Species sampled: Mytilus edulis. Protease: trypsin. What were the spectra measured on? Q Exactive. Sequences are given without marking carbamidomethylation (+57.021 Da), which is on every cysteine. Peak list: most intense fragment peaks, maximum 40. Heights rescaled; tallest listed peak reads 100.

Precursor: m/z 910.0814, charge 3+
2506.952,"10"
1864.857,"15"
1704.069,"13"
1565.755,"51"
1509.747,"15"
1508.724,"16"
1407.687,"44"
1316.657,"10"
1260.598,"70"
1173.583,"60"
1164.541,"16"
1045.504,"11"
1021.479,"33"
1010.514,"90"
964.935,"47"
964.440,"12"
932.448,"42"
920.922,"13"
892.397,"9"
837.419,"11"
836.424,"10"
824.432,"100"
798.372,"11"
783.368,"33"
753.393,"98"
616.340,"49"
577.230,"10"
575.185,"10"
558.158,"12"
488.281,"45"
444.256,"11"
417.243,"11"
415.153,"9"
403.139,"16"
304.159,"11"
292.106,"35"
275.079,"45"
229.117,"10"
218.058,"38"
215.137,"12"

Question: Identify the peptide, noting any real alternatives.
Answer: {"CGGQGDLLSGAM[Oxidation]GTFSYWAHQAIER": 0.99}

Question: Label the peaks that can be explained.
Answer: y(7) = 824.432 | y(6) = 753.393 | y(8) = 1010.514 | y(10) = 1260.598 | y(9) = 1173.583 | y(13) = 1565.755 | y(5) = 616.340 | y(4) = 488.281 | b(3) = 275.079 | y(11) = 1407.687 | b(2) = 218.058 | y(13)^2+ = 783.368 | y(12) = 1508.724 | b(4) = 403.139 | y(16)^2+ = 920.922 | b(6)-NH3 = 558.158 | y(17)^2+ = 964.440 | y(3) = 417.243 | y(2) = 304.159 | internal DL = 229.117 | b(6) = 575.185 | y(15)^2+ = 892.397

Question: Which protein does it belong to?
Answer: ATP-dependent (S)-NAD(P)H-hydrate dehydratase (MEDL_22262, A0A8S3RT37), residues 257 to 281.

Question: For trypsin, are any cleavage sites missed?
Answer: No.